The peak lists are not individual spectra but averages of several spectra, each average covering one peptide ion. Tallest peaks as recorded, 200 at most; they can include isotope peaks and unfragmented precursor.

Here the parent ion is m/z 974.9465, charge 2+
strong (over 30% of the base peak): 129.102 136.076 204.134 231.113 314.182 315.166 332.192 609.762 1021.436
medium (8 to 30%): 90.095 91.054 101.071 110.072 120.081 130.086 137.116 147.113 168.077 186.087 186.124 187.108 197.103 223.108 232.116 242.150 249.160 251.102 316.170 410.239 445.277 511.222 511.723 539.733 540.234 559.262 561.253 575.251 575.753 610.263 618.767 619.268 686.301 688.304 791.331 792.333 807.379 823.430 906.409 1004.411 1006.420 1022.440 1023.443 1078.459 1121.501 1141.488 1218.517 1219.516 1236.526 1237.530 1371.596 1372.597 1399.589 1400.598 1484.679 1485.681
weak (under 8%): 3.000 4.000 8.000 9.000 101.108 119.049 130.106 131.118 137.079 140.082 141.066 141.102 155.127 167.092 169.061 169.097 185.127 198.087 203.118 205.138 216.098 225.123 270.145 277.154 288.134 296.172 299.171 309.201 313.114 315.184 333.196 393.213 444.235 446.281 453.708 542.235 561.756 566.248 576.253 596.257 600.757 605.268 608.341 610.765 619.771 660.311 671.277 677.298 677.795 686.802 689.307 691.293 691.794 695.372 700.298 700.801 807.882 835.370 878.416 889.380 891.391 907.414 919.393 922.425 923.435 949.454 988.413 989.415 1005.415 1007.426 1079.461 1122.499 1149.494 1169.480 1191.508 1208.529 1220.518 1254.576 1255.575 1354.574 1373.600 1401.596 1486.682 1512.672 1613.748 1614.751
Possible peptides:
1) FM(cam)GRDEFADGASYLQGK	65%
2) (cam)-FMGRDEFADGASYLQGK	20%
These differ only in where the modification sits.
Organism: Escherichia coli
Labelled peaks for the first candidate: 147.11 (y1), 204.13 (y2), 332.19 (y3), 445.28 (y4), 608.34 (y5), 695.37 (y6), 823.43 (y8), 1613.75 (y15), 807.38 (y15++), 671.28 (b12++), 129.10 (y1-H2O), 130.09 (y1-NH3), 186.12 (y2-H2O), 187.11 (y2-NH3), 314.18 (y3-H2O), 315.17 (y3-NH3), 198.09 (int GAS-H2O), 216.10 (int GAS), 299.17 (int LQG), 101.07 (Q immonium), 101.11 (K immonium), 120.08 (F immonium), 136.08 (Y immonium), 130.11 (y1-H2O M+1), 137.08 (Y immonium M+1), 205.14 (y2 M+1), 315.18 (y3-H2O M+1), 316.17 (y3-NH3 M+1), 333.20 (y3 M+1), 446.28 (y4 M+1), 807.88 (y15++ M+1), 1614.75 (y15 M+1)

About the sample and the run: Taxon: Escherichia coli. Fragment ions were generated by HCD.